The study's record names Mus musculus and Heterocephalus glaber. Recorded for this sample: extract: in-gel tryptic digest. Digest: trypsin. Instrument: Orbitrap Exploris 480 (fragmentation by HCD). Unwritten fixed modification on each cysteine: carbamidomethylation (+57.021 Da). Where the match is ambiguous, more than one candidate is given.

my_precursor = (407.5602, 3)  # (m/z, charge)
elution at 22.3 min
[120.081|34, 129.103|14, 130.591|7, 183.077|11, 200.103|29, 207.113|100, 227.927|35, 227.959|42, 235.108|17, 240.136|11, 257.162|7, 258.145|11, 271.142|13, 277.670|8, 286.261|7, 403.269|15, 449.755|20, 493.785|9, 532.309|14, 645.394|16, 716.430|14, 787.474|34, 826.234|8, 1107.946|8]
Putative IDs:
* SFAQAAIEKQK (99%)
Chemical formula: C54H89N15O17
Calculated monoisotopic mass: 1219.6561 Da
Backbone bonds with an ion: 6 of 10
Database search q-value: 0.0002
Neutral mass: 1219.659 Da
Order taken from the database: S1-F2, A3-Q4, K9-K11
Peak identities: 120.08 -> Imm-F, 129.10 -> y(1)-H2O, 200.10 -> internal AQ, 207.11 -> a(2), 235.11 -> b(2), 257.16 -> y(2)-H2O, 258.15 -> y(2)-NH3, 271.14 -> internal AQA, 403.27 -> y(3), 449.76 -> y(8)-NH3++, 493.79 -> y(9)++, 532.31 -> y(4), 645.39 -> y(5), 716.43 -> y(6), 787.47 -> y(7)